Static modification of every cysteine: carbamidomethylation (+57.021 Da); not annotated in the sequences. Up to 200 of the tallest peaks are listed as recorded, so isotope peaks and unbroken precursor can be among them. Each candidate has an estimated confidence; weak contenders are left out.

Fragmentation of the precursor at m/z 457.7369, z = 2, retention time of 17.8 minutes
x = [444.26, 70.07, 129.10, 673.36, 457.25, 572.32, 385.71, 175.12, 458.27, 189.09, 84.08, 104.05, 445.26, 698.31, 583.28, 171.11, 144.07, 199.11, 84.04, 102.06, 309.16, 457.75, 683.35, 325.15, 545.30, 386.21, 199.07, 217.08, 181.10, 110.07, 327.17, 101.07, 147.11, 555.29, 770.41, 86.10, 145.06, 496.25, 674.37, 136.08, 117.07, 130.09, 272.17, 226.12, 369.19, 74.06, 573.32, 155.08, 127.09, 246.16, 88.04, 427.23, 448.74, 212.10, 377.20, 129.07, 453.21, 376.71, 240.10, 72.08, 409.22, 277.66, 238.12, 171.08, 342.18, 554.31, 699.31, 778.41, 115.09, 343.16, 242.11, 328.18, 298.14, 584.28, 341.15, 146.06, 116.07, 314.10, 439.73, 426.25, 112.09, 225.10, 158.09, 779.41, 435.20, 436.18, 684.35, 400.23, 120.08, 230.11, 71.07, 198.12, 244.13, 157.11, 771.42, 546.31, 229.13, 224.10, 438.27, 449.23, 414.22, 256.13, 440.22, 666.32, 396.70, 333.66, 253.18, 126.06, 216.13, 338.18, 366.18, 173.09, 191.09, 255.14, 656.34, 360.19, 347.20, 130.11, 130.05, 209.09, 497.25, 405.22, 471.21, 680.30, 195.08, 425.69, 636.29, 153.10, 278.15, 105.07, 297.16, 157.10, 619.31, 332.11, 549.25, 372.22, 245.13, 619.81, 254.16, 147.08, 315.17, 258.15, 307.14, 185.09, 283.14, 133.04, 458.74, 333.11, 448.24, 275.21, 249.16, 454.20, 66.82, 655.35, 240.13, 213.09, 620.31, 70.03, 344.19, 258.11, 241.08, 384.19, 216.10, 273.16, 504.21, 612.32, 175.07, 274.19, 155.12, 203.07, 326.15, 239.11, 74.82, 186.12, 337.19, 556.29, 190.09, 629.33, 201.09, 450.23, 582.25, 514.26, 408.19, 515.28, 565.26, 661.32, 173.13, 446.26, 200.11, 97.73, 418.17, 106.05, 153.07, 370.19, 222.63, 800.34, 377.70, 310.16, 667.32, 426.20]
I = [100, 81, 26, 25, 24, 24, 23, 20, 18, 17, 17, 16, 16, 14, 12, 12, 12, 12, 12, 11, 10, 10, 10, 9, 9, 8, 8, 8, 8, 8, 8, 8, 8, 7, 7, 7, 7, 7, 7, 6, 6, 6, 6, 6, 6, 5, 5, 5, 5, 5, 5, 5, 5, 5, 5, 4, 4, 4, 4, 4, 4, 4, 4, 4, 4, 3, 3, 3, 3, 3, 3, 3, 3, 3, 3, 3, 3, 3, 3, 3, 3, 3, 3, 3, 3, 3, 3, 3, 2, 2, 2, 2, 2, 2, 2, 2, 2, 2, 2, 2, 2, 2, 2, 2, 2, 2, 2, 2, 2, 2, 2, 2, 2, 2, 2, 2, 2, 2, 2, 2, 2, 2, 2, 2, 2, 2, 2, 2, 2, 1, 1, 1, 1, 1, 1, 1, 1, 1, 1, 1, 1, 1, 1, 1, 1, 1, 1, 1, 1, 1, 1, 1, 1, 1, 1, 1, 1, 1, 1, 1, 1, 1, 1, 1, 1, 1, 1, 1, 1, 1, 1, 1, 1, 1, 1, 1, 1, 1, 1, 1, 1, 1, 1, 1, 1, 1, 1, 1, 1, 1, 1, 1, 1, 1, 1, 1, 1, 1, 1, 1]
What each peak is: [(175.12, "y(1) +R"), (246.16, "y(2) +A"), (347.20, "y(3) +T"), (444.26, "y(4) +P"), (222.63, "y(4) 2+"), (572.32, "y(5) +Q"), (673.36, "y(6) +T"), (337.19, "y(6) 2+"), (770.41, "y(7) +P"), (385.71, "y(7) 2+"), (414.22, "y(8) 2+ +G"), (145.06, "b(2) +SG"), (242.11, "b(3) +P"), (343.16, "b(4) +T"), (471.21, "b(5) +Q"), (157.11, "y(1)-H2O"), (158.09, "y(1)-NH3"), (229.13, "y(2)-NH3"), (426.25, "y(4)-H2O"), (427.23, "y(4)-NH3"), (554.31, "y(5)-H2O"), (555.29, "y(5)-NH3"), (277.66, "y(5)-H2O 2+"), (655.35, "y(6)-H2O"), (656.34, "y(6)-NH3"), (328.18, "y(6)-H2O 2+"), (376.71, "y(7)-H2O 2+"), (377.20, "y(7)-NH3 2+"), (405.22, "y(8)-H2O 2+"), (224.10, "b(3)-H2O"), (325.15, "b(4)-H2O"), (453.21, "b(5)-H2O"), (117.07, "a(2)"), (315.17, "a(4)"), (448.74, "precursor-H2O 2+"), (127.09, "int. GP-CO"), (155.08, "int. GP"), (171.11, "int. PT-CO"), (173.09, "int. TA"), (181.10, "int. PT-H2O"), (198.12, "int. QP-CO"), (199.11, "int. PT"), (212.10, "int. TQ-H2O"), (226.12, "int. QP"), (230.11, "int. TQ"), (238.12, "int. GPT-H2O"), (256.13, "int. GPT"), (309.16, "int. PTQ-H2O"), (327.17, "int. PTQ"), (384.19, "int. GPTQ"), (70.07, "immonium P"), (74.06, "immonium T"), (84.04, "immonium Q-NH3"), (101.07, "immonium Q"), (112.09, "immonium R-NH3"), (71.07, "immonium P isotope"), (200.11, "int. PT isotope"), (310.16, "int. PTQ-H2O isotope"), (326.15, "b(4)-H2O isotope"), (377.70, "y(7)-NH3 2+ isotope"), (386.21, "y(7) 2+ isotope"), (445.26, "y(4) isotope"), (446.26, "y(4) 2nd isotope"), (449.23, "precursor-H2O 2+ isotope"), (556.29, "y(5)-NH3 isotope"), (573.32, "y(5) isotope"), (674.37, "y(6) isotope"), (771.42, "y(7) isotope")]
Rank 1: SGPTQPTAR
Match confidence: secure
Modifications: none
Formula: C37H63N13O14
Calculated monoisotopic mass: 913.4617 Da
Precursor mass error: -2.7 ppm
Bonds covered: 8 of 8
Species: Mus musculus
Residues the ladder does not order: none

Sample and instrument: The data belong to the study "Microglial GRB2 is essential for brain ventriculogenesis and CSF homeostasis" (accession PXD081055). Species sampled: Mus musculus. The sample: material: whole brain; genotype: microglia-specific Grb2 knockout (Cx3cr1-Cre Grb2 fl/fl); health: hydrocephalus. Peptides were generated by digestion with trypsin. Setup: Q Exactive Plus, HCD.